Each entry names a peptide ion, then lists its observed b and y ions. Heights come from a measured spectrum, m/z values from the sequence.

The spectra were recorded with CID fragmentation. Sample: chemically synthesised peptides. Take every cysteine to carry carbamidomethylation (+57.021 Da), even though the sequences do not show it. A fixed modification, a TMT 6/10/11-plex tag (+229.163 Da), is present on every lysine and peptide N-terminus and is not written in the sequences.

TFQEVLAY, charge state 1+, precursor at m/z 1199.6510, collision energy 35
pk 1018.577 100 "b7"
pk 947.540 85 "b6"
pk 834.456 59 "b5"
pk 735.387 38 "b4"
pk 606.345 8 "b3"
pk 478.286 3 "b2"

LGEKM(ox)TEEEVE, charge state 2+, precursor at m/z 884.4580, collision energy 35
pk 1425.662 5 "y10"
pk 1263.702 1 "b7"
pk 1239.598 5 "y8"
pk 1033.612 1 "b5"
pk 886.576 1 "b4"
pk 810.931 87 "b10 2+"
pk 761.397 100 "b9 2+"
pk 696.876 24 "b8 2+"
pk 632.355 13 "b7 2+"
pk 567.833 2 "b6 2+"
pk 529.318 10 "b3"
pk 517.309 2 "b5 2+"
pk 400.276 2 "b2"
pk 343.254 4 "b1"

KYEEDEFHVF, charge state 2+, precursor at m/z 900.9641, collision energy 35
pk 1399.715 8 "b7"
pk 1252.646 4 "b6"
pk 1123.604 9 "b5"
pk 1008.577 2 "b4"
pk 879.534 2 "b3"
pk 818.425 57 "b9 2+"
pk 768.890 100 "b8 2+"
pk 700.361 15 "b7 2+"
pk 678.325 2 "y5"
pk 626.827 5 "b6 2+"
pk 587.428 1 "b1"
pk 562.305 6 "b5 2+"
pk 549.282 1 "y4"
pk 402.214 2 "y3"